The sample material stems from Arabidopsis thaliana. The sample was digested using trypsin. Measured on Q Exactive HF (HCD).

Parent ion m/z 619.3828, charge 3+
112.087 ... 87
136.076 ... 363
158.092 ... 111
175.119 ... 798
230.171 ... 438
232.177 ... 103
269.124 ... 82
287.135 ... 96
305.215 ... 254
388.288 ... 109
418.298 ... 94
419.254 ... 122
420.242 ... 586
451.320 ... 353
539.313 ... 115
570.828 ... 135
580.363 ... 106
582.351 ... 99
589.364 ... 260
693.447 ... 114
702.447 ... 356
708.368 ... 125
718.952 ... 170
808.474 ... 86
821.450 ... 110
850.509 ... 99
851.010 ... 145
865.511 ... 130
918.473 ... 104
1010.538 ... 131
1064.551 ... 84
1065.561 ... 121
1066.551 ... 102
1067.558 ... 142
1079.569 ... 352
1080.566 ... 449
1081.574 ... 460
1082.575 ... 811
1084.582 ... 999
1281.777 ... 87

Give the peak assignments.
451.320,y1
580.363,y2
693.447,y3
808.474,y4
718.952,y7(2+)
420.242,b1
582.351,b5(2+)
305.215,intact tag

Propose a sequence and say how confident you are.
[TMTpro]-DPVK[TMTpro]DIEK[TMTpro], near certain, 99%